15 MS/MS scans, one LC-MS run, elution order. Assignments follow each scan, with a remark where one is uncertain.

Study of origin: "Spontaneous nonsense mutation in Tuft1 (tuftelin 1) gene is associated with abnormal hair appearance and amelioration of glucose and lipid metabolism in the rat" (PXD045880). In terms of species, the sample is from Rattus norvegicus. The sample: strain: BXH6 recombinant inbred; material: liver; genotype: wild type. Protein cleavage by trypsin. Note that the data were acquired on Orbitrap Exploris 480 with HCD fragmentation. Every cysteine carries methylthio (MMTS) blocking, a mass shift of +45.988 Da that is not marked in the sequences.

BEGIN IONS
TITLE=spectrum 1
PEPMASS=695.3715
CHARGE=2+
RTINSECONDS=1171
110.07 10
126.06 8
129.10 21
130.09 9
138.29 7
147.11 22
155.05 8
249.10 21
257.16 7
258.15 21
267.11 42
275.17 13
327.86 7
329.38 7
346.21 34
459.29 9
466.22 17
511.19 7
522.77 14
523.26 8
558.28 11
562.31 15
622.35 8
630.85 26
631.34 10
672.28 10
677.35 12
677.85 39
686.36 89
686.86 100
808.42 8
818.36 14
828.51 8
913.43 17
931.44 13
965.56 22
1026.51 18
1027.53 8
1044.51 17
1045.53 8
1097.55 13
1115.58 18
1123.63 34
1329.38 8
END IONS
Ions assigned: {"686.86": "precursor-NH3²⁺", "686.36": "precursor-H2O²⁺", "267.11": "b2", "1123.63": "y10", "346.21": "y3", "630.85": "y11²⁺", "965.56": "y8", "147.11": "y1", "258.15": "y2-NH3", "249.10": "b2-H2O", "129.10": "y1-H2O", "1026.51": "b9-H2O", "1115.58": "b10", "913.43": "b8-H2O", "1044.51": "b9", "466.22": "b8²⁺", "562.31": "y10²⁺", "818.36": "b7", "522.77": "b9²⁺", "275.17": "y2", "1097.55": "b10-H2O", "931.44": "b8", "558.28": "b10²⁺", "672.28": "b6-H2O", "110.07": "Imm-H", "459.29": "y4", "130.09": "y1-NH3", "828.51": "y7", "257.16": "y2-H2O"}
ID: EHGTHQQLLAQK [firm]
Mods: none; Precursor error: +8.9 ppm

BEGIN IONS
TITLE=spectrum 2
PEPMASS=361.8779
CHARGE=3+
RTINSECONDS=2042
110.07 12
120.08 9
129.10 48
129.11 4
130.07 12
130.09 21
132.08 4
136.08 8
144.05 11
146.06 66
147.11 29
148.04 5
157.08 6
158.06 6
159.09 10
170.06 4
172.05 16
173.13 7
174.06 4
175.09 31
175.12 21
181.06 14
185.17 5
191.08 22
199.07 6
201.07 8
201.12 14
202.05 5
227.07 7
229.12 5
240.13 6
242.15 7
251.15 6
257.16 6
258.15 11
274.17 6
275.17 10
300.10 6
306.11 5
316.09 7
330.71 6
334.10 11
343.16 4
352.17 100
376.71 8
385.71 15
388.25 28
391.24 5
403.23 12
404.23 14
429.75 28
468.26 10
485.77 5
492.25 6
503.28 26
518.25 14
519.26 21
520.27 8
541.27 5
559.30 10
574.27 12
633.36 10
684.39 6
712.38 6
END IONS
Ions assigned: {"129.10": "y1-H2O", "147.11": "y1", "130.09": "y1-NH3", "385.71": "y7²⁺", "201.12": "b2", "110.07": "Imm-H", "633.36": "y6", "376.71": "y7-H2O²⁺", "173.13": "a2", "485.77": "y9²⁺"}
ID: LSLHSIAQSK [fair]; or LSLHSIASQK [speculative]
These differ by one swap of neighbours.

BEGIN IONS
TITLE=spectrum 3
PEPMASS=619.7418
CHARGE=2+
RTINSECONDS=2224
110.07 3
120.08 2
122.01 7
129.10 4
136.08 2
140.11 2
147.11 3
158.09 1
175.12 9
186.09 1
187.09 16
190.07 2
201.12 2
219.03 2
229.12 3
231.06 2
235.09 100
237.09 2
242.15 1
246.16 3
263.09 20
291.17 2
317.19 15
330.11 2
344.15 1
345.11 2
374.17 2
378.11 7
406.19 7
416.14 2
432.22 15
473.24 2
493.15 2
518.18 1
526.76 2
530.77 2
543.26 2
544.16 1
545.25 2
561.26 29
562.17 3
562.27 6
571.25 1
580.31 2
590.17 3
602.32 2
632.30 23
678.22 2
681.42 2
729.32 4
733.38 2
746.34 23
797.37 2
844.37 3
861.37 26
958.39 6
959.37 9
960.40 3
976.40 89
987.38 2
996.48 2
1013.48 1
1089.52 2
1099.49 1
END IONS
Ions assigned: {"235.09": "a2", "976.40": "y9", "561.26": "y5", "861.37": "y8", "746.34": "y7", "632.30": "y6", "263.09": "b2", "432.22": "y4", "317.19": "y3", "175.12": "y1", "959.37": "y9-NH3", "122.01": "a1", "378.11": "b3", "958.39": "y9-H2O", "729.32": "y7-NH3", "246.16": "y2", "229.12": "internal LD", "201.12": "internal LD-CO", "231.06": "internal DD", "345.11": "internal DDN", "493.15": "b4", "416.14": "internal DDNA", "678.22": "b6", "344.15": "internal LDD", "186.09": "internal NA", "158.09": "y1-NH3"}
ID: CLDDNAEDAAR [firm]
Mods: only the fixed ones; Precursor error: -1.0 ppm

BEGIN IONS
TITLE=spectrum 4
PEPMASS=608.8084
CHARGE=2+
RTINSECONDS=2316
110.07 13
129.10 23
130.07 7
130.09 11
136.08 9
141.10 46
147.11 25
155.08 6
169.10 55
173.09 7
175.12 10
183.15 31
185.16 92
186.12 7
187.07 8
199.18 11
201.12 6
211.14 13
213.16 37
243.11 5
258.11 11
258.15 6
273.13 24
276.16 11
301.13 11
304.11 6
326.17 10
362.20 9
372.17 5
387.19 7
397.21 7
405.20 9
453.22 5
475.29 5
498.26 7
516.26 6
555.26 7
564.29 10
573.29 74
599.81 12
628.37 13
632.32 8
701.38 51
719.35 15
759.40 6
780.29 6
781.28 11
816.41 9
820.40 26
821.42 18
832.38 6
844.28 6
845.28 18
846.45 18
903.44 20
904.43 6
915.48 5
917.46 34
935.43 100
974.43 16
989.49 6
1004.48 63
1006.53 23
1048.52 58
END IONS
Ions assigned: {"935.43": "y8", "573.29": "y10²⁺", "1048.52": "y9", "169.10": "b2", "141.10": "a2", "183.15": "internal PI-CO", "820.40": "y7", "147.11": "y1", "129.10": "y1-H2O", "719.35": "y6", "211.14": "internal PI", "276.16": "y2", "130.09": "y1-NH3", "564.29": "y10-H2O²⁺", "326.17": "internal PID", "405.20": "y3", "632.32": "y5", "498.26": "b5", "397.21": "b4", "387.19": "y3-H2O", "304.11": "internal DTS", "258.15": "y2-H2O"}
ID: APIDTSNIEEK [firm]
Mods: none; Precursor error: +3.2 ppm
Likely also present: LVTSDPEINTK, charge 2, m/z 608.83; its peaks: b2 213.16, y3 362.20, y4 475.29, y6 701.38, y7 816.41, y8 903.44, y9 1004.48

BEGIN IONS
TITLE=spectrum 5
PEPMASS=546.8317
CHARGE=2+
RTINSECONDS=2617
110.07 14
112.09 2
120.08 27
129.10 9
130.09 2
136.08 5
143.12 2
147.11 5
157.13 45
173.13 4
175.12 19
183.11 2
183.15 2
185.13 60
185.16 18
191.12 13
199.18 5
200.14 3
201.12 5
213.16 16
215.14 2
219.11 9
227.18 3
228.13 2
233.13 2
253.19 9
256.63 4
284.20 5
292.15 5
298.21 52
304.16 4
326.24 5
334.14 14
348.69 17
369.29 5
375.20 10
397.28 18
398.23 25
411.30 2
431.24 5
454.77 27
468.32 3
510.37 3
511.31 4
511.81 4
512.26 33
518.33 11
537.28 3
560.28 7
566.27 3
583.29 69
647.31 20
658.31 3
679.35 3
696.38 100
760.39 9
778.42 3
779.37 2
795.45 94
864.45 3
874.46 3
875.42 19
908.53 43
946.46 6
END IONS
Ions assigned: {"696.38": "y6", "795.45": "y7", "583.29": "y5", "185.13": "b2", "298.21": "b3", "157.13": "a2", "908.53": "y8", "512.26": "y4", "454.77": "y8²⁺", "398.23": "y7²⁺", "175.12": "y1", "397.28": "b4", "185.16": "internal IV-CO", "348.69": "y6²⁺", "213.16": "internal IV", "110.07": "Imm-H", "375.20": "y3", "292.15": "y5²⁺", "326.24": "internal LIV", "199.18": "internal LI-CO", "369.29": "a4", "284.20": "internal VLA", "304.16": "y2", "511.81": "y9²⁺ iso1", "511.31": "y9²⁺", "778.42": "y7-NH3", "227.18": "internal LI", "510.37": "b5", "566.27": "y5-NH3", "679.35": "y6-NH3", "112.09": "Imm-R-NH3"}
ID: ALIVLAHAER [firm]
Mods: none; Precursor error: +3.4 ppm
Likely also present: FADLSEAANR, charge 2, m/z 547.27; its peaks: b2 219.11, b3 334.14, y4 431.24, y5 560.28, y6 647.31, y7 760.39, y8 875.42, y9 946.46

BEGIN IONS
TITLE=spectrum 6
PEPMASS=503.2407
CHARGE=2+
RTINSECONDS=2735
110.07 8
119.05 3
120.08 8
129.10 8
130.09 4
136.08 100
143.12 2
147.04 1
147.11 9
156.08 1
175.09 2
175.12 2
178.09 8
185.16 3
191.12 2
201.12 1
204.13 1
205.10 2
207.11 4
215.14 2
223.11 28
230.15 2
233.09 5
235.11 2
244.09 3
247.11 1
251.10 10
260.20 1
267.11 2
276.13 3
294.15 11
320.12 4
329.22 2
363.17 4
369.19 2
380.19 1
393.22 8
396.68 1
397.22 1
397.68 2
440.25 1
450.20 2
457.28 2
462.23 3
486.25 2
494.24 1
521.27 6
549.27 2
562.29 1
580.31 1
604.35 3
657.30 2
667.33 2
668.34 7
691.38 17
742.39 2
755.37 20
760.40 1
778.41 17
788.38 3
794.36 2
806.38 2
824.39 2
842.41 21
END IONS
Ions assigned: {"136.08": "Imm-Y", "223.11": "a2", "842.41": "y7", "755.37": "y6", "691.38": "y6-CH4SO", "778.41": "y7-CH4SO", "294.15": "y2", "251.10": "b2", "147.11": "y1", "393.22": "y3", "129.10": "y1-H2O", "120.08": "Imm-F", "668.34": "y5", "521.27": "y4", "233.09": "b2-H2O", "320.12": "b3-H2O", "207.11": "internal SF-CO", "363.17": "internal SFQ", "130.09": "y1-NH3", "604.35": "y5-CH4SO", "276.13": "internal FQ", "462.23": "internal SFQV", "824.39": "y7-H2O", "369.19": "y6-H2O²⁺", "230.15": "y2-CH4SO", "457.28": "y4-CH4SO", "329.22": "y3-CH4SO", "235.11": "internal SF", "450.20": "internal SSFQ", "247.11": "internal VM(ox)"}
ID: YSSFQVM(ox)K [firm]
Mods: oxidation on M7; Precursor error: +3.1 ppm

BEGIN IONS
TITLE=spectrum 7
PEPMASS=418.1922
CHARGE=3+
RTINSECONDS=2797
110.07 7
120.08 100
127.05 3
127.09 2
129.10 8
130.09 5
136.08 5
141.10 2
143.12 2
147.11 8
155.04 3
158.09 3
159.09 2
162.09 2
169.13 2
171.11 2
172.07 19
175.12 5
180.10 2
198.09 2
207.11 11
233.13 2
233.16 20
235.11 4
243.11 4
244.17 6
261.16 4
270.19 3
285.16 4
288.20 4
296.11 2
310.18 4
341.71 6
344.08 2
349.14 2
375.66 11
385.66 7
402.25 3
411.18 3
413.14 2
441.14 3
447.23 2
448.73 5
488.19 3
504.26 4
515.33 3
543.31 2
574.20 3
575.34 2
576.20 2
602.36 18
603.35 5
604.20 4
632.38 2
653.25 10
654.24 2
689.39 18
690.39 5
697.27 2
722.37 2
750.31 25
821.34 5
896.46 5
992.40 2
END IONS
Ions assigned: {"120.08": "Imm-F", "750.31": "y6", "233.16": "a2", "172.07": "internal GN", "375.66": "y6²⁺", "653.25": "y5", "129.10": "y1-H2O", "147.11": "y1", "110.07": "Imm-H", "821.34": "y7", "136.08": "Imm-Y", "130.09": "y1-NH3", "243.11": "internal GNA", "261.16": "b2", "285.16": "internal LGN", "504.26": "y4", "604.20": "internal PCGHY", "310.18": "y2", "441.14": "internal PCGH", "488.19": "y9-NH3²⁺", "411.18": "y7²⁺", "344.08": "internal CGH", "171.11": "internal LG", "992.40": "y9", "447.23": "y3", "143.12": "internal LG-CO"}
ID: FLGNAPCGHYK [firm]
Mods: only the fixed ones; Precursor error: +1.5 ppm

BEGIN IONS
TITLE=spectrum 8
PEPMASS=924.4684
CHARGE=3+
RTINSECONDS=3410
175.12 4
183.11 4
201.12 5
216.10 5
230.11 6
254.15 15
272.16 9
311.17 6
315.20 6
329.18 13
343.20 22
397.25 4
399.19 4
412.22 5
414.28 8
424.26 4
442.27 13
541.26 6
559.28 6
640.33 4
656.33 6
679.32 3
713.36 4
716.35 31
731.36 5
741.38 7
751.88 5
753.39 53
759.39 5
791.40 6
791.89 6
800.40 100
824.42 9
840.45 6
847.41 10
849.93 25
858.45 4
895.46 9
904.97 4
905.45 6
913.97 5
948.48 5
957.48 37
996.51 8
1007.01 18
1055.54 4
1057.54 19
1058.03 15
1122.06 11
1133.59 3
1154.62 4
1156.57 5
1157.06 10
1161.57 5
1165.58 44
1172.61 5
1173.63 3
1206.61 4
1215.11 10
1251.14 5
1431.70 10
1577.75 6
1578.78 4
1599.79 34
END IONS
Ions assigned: {"800.40": "y16²⁺", "753.39": "y7", "1165.58": "y23²⁺", "957.48": "y19²⁺", "1599.79": "y16", "716.35": "y14²⁺", "849.93": "y17²⁺", "343.20": "b4", "1057.54": "y21²⁺", "1007.01": "y20²⁺", "254.15": "b3-H2O", "329.18": "internal SAAV", "442.27": "b5", "1122.06": "y22²⁺", "1157.06": "y23-NH3²⁺", "1431.70": "y14", "1215.11": "y24²⁺", "272.16": "b3", "824.42": "y8", "895.46": "y9", "996.51": "y10", "741.38": "b8-H2O", "656.33": "y6", "791.89": "y16-NH3²⁺", "905.45": "y18-NH3²⁺", "315.20": "a4", "840.45": "b9-H2O", "791.40": "y16-H2O²⁺", "230.11": "internal SAA", "559.28": "y5", "1172.61": "b12", "1156.57": "y23-H2O²⁺", "913.97": "y18²⁺", "751.88": "y15²⁺", "412.22": "internal SQVP", "759.39": "b8", "201.12": "b2", "216.10": "internal SQ", "948.48": "y19-H2O²⁺", "424.26": "b5-H2O", "1154.62": "b12-H2O", "175.12": "y1", "1206.61": "y24-NH3²⁺", "1055.54": "b11-H2O", "183.11": "b2-H2O", "858.45": "b9", "640.33": "b7-H2O", "904.97": "y18-H2O²⁺", "1133.59": "y11"}
ID: LSAAVSETVSQVPAPSNHTAAPPPGTER [firm]
Mods: none; Precursor error: -1.9 ppm

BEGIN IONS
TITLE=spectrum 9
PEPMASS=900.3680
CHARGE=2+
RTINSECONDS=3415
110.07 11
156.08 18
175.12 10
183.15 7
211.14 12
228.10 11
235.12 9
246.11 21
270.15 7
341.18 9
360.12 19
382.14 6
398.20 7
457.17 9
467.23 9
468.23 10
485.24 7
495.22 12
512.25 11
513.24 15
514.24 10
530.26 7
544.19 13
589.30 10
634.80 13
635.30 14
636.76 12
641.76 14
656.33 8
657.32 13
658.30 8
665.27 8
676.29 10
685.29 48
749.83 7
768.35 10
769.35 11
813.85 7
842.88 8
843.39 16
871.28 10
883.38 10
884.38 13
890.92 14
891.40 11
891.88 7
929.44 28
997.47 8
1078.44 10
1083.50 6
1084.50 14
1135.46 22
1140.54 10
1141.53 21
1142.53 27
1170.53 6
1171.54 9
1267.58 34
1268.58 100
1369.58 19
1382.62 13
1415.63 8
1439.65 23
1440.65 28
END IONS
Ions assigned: {"685.29": "y14²⁺", "929.44": "y10", "1135.46": "y12", "360.12": "b3", "1369.58": "y14", "636.76": "y13²⁺", "110.07": "Imm-H", "589.30": "y6", "1078.44": "y11", "676.29": "y14-H2O²⁺", "175.12": "y1", "871.28": "b8", "665.27": "b6", "485.24": "y5-NH3", "813.85": "y17²⁺"}
ID: (ac)-MEGAPHGCPGADSAQAGR [firm]
Mods: acetylation on the N-terminus; Precursor error: +1.6 ppm

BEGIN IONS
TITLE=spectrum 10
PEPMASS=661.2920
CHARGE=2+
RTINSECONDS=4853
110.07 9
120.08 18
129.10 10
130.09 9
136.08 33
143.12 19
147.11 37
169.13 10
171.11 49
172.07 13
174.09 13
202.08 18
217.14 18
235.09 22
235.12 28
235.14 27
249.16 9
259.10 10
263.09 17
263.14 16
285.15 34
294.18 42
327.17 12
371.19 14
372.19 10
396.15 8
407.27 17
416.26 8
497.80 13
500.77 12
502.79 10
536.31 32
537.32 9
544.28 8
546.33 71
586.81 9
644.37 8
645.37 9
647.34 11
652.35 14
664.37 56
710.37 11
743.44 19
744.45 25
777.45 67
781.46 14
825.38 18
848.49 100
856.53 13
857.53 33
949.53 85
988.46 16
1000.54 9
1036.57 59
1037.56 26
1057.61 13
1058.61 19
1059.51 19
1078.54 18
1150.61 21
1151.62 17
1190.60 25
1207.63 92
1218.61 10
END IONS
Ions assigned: {"136.08": "Imm-Y", "235.09": "a2", "825.38": "y6", "120.08": "Imm-F", "263.09": "b2", "988.46": "y7", "710.37": "y5"}
ID: CLAYDFYPQR [good]
Mods: only the fixed ones; Precursor error: +4.8 ppm

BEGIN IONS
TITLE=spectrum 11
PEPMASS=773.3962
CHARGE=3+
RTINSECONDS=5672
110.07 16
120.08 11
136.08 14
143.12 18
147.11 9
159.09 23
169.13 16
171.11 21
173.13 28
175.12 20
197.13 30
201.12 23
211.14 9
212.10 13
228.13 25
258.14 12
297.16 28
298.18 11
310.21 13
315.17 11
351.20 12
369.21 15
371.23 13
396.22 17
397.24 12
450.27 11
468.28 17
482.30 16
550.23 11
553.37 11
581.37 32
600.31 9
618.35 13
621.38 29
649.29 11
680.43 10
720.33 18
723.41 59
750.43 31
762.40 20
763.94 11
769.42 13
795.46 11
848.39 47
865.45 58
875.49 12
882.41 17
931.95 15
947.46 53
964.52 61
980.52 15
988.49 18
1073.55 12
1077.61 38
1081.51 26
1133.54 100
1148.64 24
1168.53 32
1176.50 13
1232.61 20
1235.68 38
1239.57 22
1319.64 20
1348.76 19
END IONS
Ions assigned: {"1168.53": "y11", "173.13": "a2", "201.12": "b2", "1239.57": "y12", "762.40": "y7", "980.52": "b10", "371.23": "b4", "769.42": "b8", "875.49": "y8", "258.14": "b3", "147.11": "y1"}
ID: TVGIVGNQPNVASGCLDINSSVK [good]
Mods: only the fixed ones; Precursor error: +11.3 ppm
Likely also present: AGVSVWVQAVEMDR, charge 2, m/z 773.89; its peaks: y1 175.12, b3 228.13, b4 315.17, y4 550.23, b6 600.31, y5 649.29, y6 720.33, y7 848.39, y8 947.46, y9 1133.54, y10 1232.61, y11 1319.64

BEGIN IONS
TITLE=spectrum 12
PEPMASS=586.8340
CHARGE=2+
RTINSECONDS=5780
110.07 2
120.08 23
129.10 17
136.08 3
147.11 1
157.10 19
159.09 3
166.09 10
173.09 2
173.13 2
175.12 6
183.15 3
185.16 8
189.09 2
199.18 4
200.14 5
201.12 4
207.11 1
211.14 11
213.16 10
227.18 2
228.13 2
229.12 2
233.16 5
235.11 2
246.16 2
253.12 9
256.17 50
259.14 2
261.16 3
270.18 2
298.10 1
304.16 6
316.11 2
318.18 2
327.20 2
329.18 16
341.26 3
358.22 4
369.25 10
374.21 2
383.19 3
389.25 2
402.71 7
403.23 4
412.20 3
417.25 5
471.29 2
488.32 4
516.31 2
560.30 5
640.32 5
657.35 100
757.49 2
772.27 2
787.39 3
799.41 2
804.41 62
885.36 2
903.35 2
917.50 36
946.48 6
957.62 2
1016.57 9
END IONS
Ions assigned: {"657.35": "y5", "804.41": "y6", "256.17": "b3", "917.50": "y7", "120.08": "Imm-F", "157.10": "b2", "129.10": "a2", "329.18": "y5²⁺", "369.25": "b4", "213.16": "internal VL", "1016.57": "y8", "185.16": "internal VL-CO", "402.71": "y6²⁺", "175.12": "y1", "560.30": "y4", "640.32": "y5-NH3", "233.16": "internal LF-CO", "341.26": "a4", "159.09": "Imm-W", "412.20": "internal PWQ", "261.16": "internal LF", "787.39": "y6-NH3", "246.16": "y2", "374.21": "y3"}
ID: GVVLFPWQAR [firm]
Mods: none; Precursor error: +2.8 ppm

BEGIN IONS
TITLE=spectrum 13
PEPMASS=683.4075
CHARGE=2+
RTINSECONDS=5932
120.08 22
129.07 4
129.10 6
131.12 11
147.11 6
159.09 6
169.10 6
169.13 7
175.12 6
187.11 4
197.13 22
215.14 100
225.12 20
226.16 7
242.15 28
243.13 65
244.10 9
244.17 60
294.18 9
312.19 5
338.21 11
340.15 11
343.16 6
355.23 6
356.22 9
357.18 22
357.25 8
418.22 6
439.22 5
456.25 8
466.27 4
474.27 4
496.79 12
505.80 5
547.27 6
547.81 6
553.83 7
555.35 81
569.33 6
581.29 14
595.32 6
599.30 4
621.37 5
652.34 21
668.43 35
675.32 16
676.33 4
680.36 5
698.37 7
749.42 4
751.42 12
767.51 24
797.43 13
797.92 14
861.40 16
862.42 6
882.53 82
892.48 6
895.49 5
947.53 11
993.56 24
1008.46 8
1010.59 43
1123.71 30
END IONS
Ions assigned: {"215.14": "a2", "882.53": "y8", "555.35": "y5", "243.13": "b2", "244.17": "y2", "1010.59": "y9", "668.43": "y6", "242.15": "internal LQ", "993.56": "y9-NH3", "767.51": "y7", "357.18": "internal LQD", "225.12": "b2-H2O", "581.29": "b5-H2O", "496.79": "y9-H2O²⁺", "338.21": "b3-H2O", "356.22": "b3", "294.18": "internal LPT-H2O", "456.25": "internal LQDV", "357.25": "y3", "553.83": "y10-NH3²⁺", "698.37": "b6", "226.16": "y2-H2O", "147.11": "y1", "355.23": "internal ILQ", "343.16": "internal QDV", "129.10": "y1-H2O", "505.80": "y9²⁺", "312.19": "internal LPT", "680.36": "b6-H2O", "466.27": "b4-H2O", "599.30": "b5"}
ID: EILQDVLPTLPK [firm]
Mods: none; Precursor error: +6.5 ppm

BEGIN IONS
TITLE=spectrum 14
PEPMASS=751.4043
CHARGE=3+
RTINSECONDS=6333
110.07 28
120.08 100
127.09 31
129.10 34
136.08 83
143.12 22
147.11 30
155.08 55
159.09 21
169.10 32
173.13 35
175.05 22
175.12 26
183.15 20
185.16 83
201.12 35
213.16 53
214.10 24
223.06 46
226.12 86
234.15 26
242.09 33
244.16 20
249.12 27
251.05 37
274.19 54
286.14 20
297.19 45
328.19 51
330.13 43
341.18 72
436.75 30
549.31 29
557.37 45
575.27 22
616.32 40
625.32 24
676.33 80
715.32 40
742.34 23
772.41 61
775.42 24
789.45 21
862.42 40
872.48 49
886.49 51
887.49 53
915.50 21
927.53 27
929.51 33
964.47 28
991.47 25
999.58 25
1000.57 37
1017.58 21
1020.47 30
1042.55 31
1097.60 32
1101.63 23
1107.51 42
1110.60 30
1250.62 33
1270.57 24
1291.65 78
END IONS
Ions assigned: {"185.16": "a2", "213.16": "b2", "328.19": "b3", "872.48": "y8", "129.10": "y1-H2O", "929.51": "y9", "1097.60": "y11", "436.75": "y8²⁺", "147.11": "y1", "549.31": "y11²⁺", "244.16": "y2"}
ID: VLDLPSLSSQDPAGPSLAM(ox)LPK [good]
Mods: oxidation on M19; Precursor error: +6.2 ppm

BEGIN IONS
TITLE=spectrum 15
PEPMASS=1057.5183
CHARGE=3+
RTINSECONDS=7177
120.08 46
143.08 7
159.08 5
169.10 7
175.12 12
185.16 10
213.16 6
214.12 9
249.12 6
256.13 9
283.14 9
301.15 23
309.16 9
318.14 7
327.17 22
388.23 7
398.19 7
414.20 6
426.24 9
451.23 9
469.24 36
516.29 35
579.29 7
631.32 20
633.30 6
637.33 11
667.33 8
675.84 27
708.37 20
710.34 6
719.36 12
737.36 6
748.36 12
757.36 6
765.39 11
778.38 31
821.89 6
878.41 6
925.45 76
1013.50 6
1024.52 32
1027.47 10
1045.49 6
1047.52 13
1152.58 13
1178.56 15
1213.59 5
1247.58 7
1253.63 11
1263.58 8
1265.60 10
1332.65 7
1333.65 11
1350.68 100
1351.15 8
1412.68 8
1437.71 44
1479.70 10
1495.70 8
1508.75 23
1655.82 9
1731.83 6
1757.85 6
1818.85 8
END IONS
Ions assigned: {"120.08": "Imm-F", "175.12": "y1", "1479.70": "y27²⁺", "185.16": "a2", "579.29": "y4", "213.16": "b2", "737.36": "y6", "1757.85": "y15-H2O", "1013.50": "y8"}
ID: VLSTNTSDNIGGVHFTDSLAQYLASEFQR [tentative]